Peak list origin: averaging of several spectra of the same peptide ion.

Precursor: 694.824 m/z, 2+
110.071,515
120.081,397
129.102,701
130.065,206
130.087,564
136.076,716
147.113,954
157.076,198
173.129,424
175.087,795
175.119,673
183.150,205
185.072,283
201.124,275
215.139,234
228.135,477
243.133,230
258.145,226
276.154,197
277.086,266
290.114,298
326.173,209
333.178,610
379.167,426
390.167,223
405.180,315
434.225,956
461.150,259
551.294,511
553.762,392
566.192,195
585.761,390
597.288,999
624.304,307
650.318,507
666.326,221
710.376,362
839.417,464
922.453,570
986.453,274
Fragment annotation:
mz,ion
147.11,y1
276.15,y2
333.18,y3
434.23,y4
597.29,y5
710.38,y6
839.42,y7
986.45,y8
201.12,b2
129.10,y1-H2O
130.09,y1-NH3
258.15,y2-H2O
922.45,y8-CH4SO
585.76,y9-H2O 2+
173.13,a2
215.14,internal EI-CO
243.13,internal EI
277.09,internal M[Oxidation]E
290.11,internal SW[Oxidation]
390.17,internal M[Oxidation]EI
566.19,internal SW[Oxidation]M[Oxidation]E
136.08,imm Y
Peptide call: ISW[Oxidation]M[Oxidation]EIYTGEK (99%)
Modified residues: oxidation on W3 and oxidation on M4
Calculated monoisotopic mass: 1387.6330 Da
Explained intensity: 59%
Species: Escherichia coli

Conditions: The material is from Escherichia coli. Fragmentation by HCD.